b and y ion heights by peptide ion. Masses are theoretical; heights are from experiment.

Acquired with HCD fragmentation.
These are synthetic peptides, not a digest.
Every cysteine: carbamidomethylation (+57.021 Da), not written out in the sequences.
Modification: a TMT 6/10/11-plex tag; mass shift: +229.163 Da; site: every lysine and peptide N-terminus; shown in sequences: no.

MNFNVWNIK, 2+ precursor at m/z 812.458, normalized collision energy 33
376.276[1.00] (y1);
789.482[0.63] (y4);
835.433[0.51] (b5);
361.211[0.49] (b1);
603.403[0.44] (y3);
736.365[0.43] (b4);
489.360[0.36] (y2);
475.254[0.35] (b2);
622.322[0.22] (b3);
1135.556[0.20] (b7);
1021.513[0.15] (b6);
888.550[0.14] (y5);
1002.593[0.13] (y6);
1248.640[0.13] (b8);
1263.705[0.13] (y8);
1149.662[0.07] (y7)

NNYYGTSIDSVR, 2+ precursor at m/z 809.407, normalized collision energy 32
361.219[1.00] (y3);
777.410[0.92] (y7);
175.119[0.64] (y1);
1257.595[0.64] (b9);
621.319[0.32] (b3);
997.495[0.28] (y9);
784.383[0.27] (b4);
458.256[0.25] (b2);
344.213[0.22] (b1);
834.432[0.21] (y8);
1029.484[0.18] (b7);
1274.601[0.18] (y11);
1443.695[0.18] (b11);
942.452[0.16] (b6);
1160.558[0.16] (y10);
841.404[0.12] (b5);
1344.627[0.12] (b10);
1142.568[0.10] (b8);
476.246[0.06] (y4);
676.362[0.06] (y6);
274.187[0.03] (y2)

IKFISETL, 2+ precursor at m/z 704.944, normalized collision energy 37
588.873[1.00] (b6++);
480.836[0.59] (b4++);
524.352[0.45] (b5++);
639.397[0.44] (b7++);
233.150[0.19] (y2);
343.254[0.18] (b1);
1066.635[0.11] (y7);
700.512[0.08] (b2);
847.581[0.08] (b3);
132.102[0.05] (y1);
960.665[0.05] (b4);
1047.697[0.05] (b5);
1176.739[0.04] (b6)

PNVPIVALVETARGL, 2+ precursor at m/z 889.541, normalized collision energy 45
441.266[1.00] (b2);
540.334[0.44] (b3);
750.471[0.34] (b5);
1238.747[0.20] (y12);
517.309[0.18] (y5);
920.577[0.15] (b7);
849.540[0.11] (b6);
416.262[0.09] (y4);
637.387[0.06] (b4);
858.504[0.06] (y8);
345.224[0.05] (y3);
646.352[0.05] (y6);
745.420[0.05] (y7);
929.541[0.05] (y9);
1033.661[0.04] (b8);
1141.694[0.04] (y11);
132.102[0.03] (y1)

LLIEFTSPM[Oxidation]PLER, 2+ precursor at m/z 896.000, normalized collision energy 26
343.254[1.00] (b1);
456.338[0.98] (b2);
569.422[0.82] (b3);
698.465[0.82] (b4);
1222.577[0.59] (y10);
1033.613[0.50] (b7);
175.119[0.49] (y1);
1448.745[0.48] (y12);
1335.661[0.44] (y11);
1093.535[0.43] (y9);
845.533[0.32] (b5);
758.387[0.29] (y6);
946.581[0.27] (b6);
1277.701[0.27] (b9);
514.298[0.21] (y4);
946.466[0.19] (y8);
845.419[0.17] (y7);
1616.881[0.17] (b12);
1487.838[0.06] (b11);
304.162[0.05] (y2)

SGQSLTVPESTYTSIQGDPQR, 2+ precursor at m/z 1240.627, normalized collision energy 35
400.230[1.00] (y3);
803.446[0.38] (b6);
1578.740[0.38] (y14);
902.514[0.35] (b7);
702.398[0.17] (b5);
589.314[0.13] (b4);
175.119[0.11] (y1);
502.282[0.09] (b3);
1352.644[0.06] (y12);
1778.856[0.05] (y16);
317.202[0.04] (b1);
1677.808[0.04] (y15);
374.224[0.03] (b2);
900.453[0.03] (y8);
1001.501[0.03] (y9);
1128.610[0.03] (b9);
572.279[0.02] (y5);
700.337[0.02] (y6);
1164.564[0.02] (y10);
1215.642[0.02] (b10);
1265.612[0.02] (y11);
1580.801[0.02] (b13);
1667.833[0.02] (b14);
1891.940[0.02] (y17);
1978.972[0.02] (y18);
813.421[0.01] (y7);
1479.753[0.01] (b12);
1481.687[0.01] (y13);
1908.975[0.01] (b16)

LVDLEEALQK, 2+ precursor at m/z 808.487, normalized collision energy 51
557.350[1.00] (b3);
343.254[0.71] (b1);
799.476[0.24] (b5);
442.323[0.22] (b2);
376.276[0.18] (y1);
670.434[0.15] (b4);
928.519[0.10] (b6);
504.334[0.07] (y2);
617.418[0.03] (y3);
688.456[0.03] (y4);
999.556[0.02] (b7)